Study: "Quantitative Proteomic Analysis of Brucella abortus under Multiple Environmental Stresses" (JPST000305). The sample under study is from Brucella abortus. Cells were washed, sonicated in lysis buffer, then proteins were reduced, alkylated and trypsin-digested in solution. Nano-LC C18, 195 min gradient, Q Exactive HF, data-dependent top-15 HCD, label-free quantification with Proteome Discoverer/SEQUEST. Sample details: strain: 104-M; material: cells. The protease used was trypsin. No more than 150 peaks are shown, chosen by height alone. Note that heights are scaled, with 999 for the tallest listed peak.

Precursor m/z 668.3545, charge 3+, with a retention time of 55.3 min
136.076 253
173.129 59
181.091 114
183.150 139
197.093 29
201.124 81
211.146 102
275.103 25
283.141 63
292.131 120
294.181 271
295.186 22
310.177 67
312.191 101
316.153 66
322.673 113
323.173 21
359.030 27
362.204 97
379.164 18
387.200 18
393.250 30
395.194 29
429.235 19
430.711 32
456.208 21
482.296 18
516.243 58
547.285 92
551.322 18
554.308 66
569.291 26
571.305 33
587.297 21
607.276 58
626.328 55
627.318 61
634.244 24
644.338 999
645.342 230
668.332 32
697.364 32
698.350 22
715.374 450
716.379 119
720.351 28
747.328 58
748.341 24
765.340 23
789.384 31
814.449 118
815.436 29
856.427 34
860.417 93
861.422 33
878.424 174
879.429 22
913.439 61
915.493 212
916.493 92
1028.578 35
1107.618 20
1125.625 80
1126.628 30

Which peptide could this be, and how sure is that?
YQSDLLSAPLTVAPGQSQK
Conf.: 99%
Other possibilities: none found

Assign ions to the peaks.
  644.34 y6
  715.37 y7
  294.18 internal-PLT-H2O
  136.08 imm. Y
  645.34 y6 13C
  915.49 y9
  878.42 b8
  183.15 internal-PL-CO
  292.13 b2
  716.38 y7 13C
  814.45 y8
  322.67 y6 2+
  211.15 internal-PL
  312.19 internal-PLT
  362.20 y3
  860.42 b8-H2O
  547.29 y5
  916.49 y9 13C
  201.12 internal-LS
  1125.63 y11
  316.15 internal-SDL
  554.31 y11-H2O 2+
  283.14 internal-PGQ
  627.32 y6-NH3
  173.13 internal-LS-CO
  607.28 b5
  626.33 y6-H2O
  1028.58 y10
  861.42 b8-H2O 13C
  697.36 y7-H2O
  789.38 b7-H2O
  1126.63 y11 13C
  720.35 b6
  275.10 b2-NH3
  698.35 y7-NH3
  295.19 internal-PLT-H2O 13C
  879.43 b8 13C
  323.17 y6 2+ 13C
  1107.62 y11-H2O
  429.24 internal-SDLL
  482.30 internal-PLTVA
  379.16 b3

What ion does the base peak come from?
You are looking at y6 at m/z 644.338, which corresponds to the last 6 residues (PGQSQK), charge 1+.

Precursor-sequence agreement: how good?
Since the calculated m/z is 668.3530, the error works out to +2.3 ppm.

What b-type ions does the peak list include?
b2, b3, b5, b6 and b8.